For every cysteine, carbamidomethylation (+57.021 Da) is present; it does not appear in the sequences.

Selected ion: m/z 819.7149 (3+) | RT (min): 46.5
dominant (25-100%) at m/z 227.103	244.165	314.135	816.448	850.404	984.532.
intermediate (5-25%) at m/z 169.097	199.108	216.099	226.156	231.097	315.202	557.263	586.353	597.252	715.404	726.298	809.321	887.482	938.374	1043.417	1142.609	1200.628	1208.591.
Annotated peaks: [(244.17, "y2"), (315.20, "y3"), (586.35, "y6"), (715.40, "y7"), (816.45, "y8"), (887.48, "y9"), (984.53, "y10"), (1142.61, "y12"), (227.10, "b2"), (314.14, "b3"), (597.25, "b6"), (726.30, "b7"), (1043.42, "b10"), (226.16, "y2-H2O"), (938.37, "b9-H2O"), (199.11, "a2"), (169.10, "internal-PA"), (216.10, "internal-NT"), (231.10, "internal-ET")]
Candidate: PESPADETESNTGGTPATEGTIAPK (99%)
Modifications: none
Formula: C101H161N27O44
Bonds covered: 13 of 24
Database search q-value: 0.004
Precursor neutral mass: 2456.123 Da
Termini: one end was not made by the enzyme

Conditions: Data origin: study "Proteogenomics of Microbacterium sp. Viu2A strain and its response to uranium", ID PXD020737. Origin (species): Microbacterium sp. Sample details: strain: Viu2A. The protease here was trypsin. These spectra were measured on Q Exactive HF.